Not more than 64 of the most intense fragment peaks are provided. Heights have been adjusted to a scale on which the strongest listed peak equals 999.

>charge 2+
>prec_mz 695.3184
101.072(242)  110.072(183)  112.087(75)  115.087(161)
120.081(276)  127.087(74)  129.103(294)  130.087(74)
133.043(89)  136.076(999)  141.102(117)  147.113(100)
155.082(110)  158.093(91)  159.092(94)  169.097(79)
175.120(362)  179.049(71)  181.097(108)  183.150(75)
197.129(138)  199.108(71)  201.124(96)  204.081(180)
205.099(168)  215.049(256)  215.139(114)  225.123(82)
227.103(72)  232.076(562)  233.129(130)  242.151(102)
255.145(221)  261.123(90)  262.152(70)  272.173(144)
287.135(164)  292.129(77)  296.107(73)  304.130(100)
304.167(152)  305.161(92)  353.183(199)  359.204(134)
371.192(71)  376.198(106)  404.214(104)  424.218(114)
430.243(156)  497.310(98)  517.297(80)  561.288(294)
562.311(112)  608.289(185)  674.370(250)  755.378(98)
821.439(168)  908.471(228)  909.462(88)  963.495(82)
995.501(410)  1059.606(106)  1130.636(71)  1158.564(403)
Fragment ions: 175.120 (y1) | 272.173 (y2) | 359.204 (y3) | 430.243 (y4) | 561.288 (y5) | 674.370 (y6) | 821.439 (y7) | 908.471 (y8) | 995.501 (y9) | 1158.564 (y10) | 232.076 (b2) | 158.093 (y1-NH3) | 255.145 (y2-NH3) | 204.081 (a2) | 112.087 (immonium R-NH3) | 120.081 (immonium F) | 133.043 (immonium C(cam)) | 136.076 (immonium Y)
Sequence: AC[+57.0215]YSSFLMASPR
Conf.: 99%
Also possible: none
Modified residues: carbamidomethylation on C2
Precursor error: +0.4 ppm
Share of listed intensity explained: 49%
Backbone bonds with an ion: 10 of 11
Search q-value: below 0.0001
Order taken from the database: A1-C2

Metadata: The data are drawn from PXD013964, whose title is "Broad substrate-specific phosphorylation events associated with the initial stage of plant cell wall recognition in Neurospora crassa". Species of origin: Neurospora crassa. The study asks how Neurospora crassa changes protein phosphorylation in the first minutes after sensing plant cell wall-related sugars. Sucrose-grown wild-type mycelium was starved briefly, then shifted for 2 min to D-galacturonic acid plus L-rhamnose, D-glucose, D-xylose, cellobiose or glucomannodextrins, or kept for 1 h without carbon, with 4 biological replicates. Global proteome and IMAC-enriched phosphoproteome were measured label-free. Sample conditions: strain: FGSC 2489; genotype: wild type; medium: Vogel's salts, pre-grown on 2% sucrose; treatment: D-xylose; dose: 2 mM; time: 2 minute. Protease for the digest: trypsin. The mass spectrometer used for acquisition was Q Exactive.